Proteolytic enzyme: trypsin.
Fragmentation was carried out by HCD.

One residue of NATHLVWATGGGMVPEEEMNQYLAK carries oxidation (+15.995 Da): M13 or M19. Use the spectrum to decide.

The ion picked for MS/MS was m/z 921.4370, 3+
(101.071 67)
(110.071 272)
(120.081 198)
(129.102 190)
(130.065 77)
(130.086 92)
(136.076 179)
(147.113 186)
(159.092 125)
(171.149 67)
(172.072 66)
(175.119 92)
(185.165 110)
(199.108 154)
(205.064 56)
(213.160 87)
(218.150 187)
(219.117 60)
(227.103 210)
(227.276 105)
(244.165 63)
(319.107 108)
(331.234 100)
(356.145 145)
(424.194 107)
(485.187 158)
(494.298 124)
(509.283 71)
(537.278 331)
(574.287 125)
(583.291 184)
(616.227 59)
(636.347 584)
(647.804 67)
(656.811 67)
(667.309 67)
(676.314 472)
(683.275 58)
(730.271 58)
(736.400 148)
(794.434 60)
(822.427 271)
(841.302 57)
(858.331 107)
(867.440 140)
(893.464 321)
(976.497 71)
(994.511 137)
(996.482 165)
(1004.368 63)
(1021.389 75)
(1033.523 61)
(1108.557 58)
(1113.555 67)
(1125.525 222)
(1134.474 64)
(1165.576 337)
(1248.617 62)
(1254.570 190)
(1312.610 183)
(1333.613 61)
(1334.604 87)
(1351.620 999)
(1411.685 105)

M13 carries the modification: NATHLVWATGGGM(+15.99)VPEEEMNQYLAK. A fit to y11++ at 676.314, y9 at 1125.525 and y11 at 1351.620 is obtained with M13 and not with M19.

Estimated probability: 0.99
Peaks accounted for: 101.071 is immonium Q; 110.071 is immonium H; 129.102 is y1-H2O; 130.086 is y1-NH3; 136.076 is immonium Y; 147.113 is y1; 159.092 is immonium W; 172.072 is internal-GGG; 185.165 is internal-LV-CO; 199.108 is internal-PE-CO; 205.064 is internal-GM(+15.99); 213.160 is internal-LV; 218.150 is y2; 227.103 is internal-PE; 319.107 is internal-GGGM(+15.99); 331.234 is y3; 356.145 is internal-PEE; 424.194 is b4; 485.187 is internal-PEEE; 494.298 is y4; 509.283 is a5; 537.278 is b5; 574.287 is b12-H2O++; 583.291 is b12++; 616.227 is internal-PEEEM; 636.347 is b6; 647.804 is b13-H2O++; 656.811 is b13++; 667.309 is y11-H2O++; 676.314 is y11++; 730.271 is internal-PEEEMN; 736.400 is y6; 794.434 is a7; 822.427 is b7; 867.440 is y7; 893.464 is b8; 976.497 is b9-H2O; 994.511 is b9; 996.482 is y8; 1033.523 is b10-H2O; 1108.557 is b11; 1125.525 is y9; 1165.576 is b12; 1248.617 is b13-CH4SO; 1254.570 is y10; 1312.610 is b13; 1333.613 is y11-H2O; 1334.604 is y11-NH3; 1351.620 is y11; 1411.685 is b14